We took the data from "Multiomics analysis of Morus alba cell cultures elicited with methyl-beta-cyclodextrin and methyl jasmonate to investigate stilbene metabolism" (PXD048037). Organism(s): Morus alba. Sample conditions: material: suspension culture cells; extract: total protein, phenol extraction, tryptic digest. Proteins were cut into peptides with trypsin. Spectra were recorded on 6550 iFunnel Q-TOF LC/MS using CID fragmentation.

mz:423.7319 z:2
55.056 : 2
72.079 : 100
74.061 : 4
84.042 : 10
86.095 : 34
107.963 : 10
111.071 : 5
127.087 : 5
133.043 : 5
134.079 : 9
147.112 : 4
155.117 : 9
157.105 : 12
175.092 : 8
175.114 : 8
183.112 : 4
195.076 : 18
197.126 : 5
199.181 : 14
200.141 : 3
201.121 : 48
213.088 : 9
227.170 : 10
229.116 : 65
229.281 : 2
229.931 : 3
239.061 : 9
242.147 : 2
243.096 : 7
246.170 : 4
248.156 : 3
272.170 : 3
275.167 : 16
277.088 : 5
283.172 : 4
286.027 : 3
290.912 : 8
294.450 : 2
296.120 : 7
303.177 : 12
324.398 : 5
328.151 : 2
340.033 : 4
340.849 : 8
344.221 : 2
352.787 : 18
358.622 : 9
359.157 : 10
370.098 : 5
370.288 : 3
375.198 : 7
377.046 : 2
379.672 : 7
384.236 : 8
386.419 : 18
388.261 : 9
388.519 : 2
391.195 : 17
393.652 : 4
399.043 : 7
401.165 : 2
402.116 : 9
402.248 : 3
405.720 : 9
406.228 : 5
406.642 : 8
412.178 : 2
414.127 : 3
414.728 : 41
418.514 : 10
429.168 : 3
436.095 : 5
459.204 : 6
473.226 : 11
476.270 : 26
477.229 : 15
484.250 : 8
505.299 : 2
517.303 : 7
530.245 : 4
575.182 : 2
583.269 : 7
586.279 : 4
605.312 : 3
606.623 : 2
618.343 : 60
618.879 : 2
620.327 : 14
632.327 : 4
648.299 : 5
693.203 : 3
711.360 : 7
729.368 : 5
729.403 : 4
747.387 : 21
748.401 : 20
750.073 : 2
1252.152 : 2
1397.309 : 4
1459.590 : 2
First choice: VETELGAK
Assignment confidence: 99%
Formula: C36H63N9O14
Theoretical neutral mass: 845.4494 Da
Precursor mass error: -0.2 ppm
Share of listed intensity explained: 43%
Bonds covered: 6 of 7
Protein match: Succinate dehydrogenase subunit 5 (L484_003374, W9QQ76)
Residues: 198-205
Precursor neutral mass: 845.449 Da
Assignments: 72.079 imm V, 229.116 b2, 618.343 y6, 201.121 a2, 414.728 p-H2O^2, 86.095 imm L/I, 747.387 y7, 275.167 y3, 388.261 y4, 517.303 y5, 459.204 b4, 729.368 y7-H2O, 74.061 imm T, 147.112 y1, 242.147 int. LGA